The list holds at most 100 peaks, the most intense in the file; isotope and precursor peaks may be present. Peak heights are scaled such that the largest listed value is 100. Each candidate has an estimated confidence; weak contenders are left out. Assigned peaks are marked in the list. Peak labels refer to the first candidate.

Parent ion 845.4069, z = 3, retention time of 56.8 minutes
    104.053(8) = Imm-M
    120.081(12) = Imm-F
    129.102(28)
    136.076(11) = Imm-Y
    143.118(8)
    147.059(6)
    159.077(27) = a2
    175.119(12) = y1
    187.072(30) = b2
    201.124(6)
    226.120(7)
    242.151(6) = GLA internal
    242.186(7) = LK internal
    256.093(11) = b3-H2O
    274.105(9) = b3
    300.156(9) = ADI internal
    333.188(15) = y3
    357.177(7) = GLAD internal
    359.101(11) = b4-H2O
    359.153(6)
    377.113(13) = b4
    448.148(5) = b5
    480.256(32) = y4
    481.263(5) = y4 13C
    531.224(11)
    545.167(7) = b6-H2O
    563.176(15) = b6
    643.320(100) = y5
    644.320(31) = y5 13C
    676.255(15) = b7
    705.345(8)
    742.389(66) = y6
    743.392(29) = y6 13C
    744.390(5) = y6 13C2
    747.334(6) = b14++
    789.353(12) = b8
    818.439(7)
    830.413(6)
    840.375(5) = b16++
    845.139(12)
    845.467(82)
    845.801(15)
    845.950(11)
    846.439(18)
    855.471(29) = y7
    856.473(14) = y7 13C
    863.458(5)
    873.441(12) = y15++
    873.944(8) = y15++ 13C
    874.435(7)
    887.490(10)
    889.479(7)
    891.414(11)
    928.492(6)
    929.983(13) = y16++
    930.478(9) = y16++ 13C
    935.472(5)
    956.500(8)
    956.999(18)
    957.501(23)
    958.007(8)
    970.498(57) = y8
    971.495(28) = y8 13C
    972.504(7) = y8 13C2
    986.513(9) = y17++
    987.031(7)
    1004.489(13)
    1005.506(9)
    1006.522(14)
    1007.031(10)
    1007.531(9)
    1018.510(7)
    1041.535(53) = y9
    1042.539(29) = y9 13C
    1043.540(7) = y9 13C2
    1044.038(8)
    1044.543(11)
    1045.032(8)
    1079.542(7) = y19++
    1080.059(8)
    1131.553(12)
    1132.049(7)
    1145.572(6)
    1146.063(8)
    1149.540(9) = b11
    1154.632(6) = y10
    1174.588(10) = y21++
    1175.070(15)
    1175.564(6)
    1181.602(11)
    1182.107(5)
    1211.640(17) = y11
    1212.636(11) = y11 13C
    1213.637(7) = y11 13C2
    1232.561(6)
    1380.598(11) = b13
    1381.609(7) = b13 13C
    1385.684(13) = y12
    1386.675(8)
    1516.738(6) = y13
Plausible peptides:
1) DASCADILKTMC[Propionamide]GLADLVYFSAR, probability 90%
Mods: propionamide on C12 | Error: -1.0 ppm | Intensity explained: 63% | Bond coverage: 19 of 22 | Precursor neutral mass: 2533.199 Da

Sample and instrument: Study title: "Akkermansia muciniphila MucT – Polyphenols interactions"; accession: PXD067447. Biological source: Akkermansia muciniphila ATCC BAA-835. Experimental condition: strain: MucT (ATCC BAA-835); material: cells; medium: basal medium; treatment: vehicle control; time: 12 h. Proteolysis was carried out with trypsin. Data were collected with HCD fragmentation on Orbitrap Exploris 480.